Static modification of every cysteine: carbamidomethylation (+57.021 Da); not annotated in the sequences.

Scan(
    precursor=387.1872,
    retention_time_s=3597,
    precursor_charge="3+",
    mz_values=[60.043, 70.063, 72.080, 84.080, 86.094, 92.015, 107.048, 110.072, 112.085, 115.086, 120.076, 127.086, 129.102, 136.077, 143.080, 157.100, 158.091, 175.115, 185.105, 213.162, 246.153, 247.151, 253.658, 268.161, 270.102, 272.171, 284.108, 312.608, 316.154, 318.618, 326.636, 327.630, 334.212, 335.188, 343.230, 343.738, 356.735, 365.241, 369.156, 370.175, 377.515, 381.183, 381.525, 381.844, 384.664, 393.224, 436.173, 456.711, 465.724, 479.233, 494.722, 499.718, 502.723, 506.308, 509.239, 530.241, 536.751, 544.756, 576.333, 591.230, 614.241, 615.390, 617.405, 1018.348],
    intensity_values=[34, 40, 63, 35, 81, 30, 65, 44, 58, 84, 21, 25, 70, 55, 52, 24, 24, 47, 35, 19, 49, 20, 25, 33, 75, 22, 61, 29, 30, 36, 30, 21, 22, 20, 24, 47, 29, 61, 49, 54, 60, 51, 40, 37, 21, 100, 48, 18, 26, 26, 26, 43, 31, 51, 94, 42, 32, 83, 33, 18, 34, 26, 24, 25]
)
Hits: {"AASVAESLFAR plus a calcium ion in place of two protons (+37.947 Da), site not determined": 0.90}
Source protein: Cytochrome Fbr (hcpG, I3R3Y9); Location: 419-429
Ion assignments: 72.08 is immonium V | 86.09 is immonium L/I | 112.09 is immonium R-NH3 | 115.09 is a2 | 143.08 is b2 | 158.09 is y1-NH3 | 246.15 is y2 | 253.66 is y4++ | 381.18 is parent-H2O+++ | 393.22 is y3 | 456.71 is y8-H2O++ | 465.72 is y8++ | 506.31 is y4 | 509.24 is y9++ | 544.76 is y10++

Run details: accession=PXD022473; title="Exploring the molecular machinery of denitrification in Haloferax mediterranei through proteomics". The biological material was derived from Haloferax mediterranei ATCC 33500. Sample details: strain: R-4 (ATCC 33500); material: membrane fraction (detergent micelles); genotype: wild type; treatment: anaerobic with 50 mM nitrate (denitrifying); time: 6 days anaerobic incubation; medium: 20% salt water with 0.5% yeast extract; extract: Triton X-100 solubilised membrane proteins; method: reversed-phase peptide LC, positive ESI QTOF, Auto MS/MS. The protease used was trypsin. Fragmentation was carried out by CID.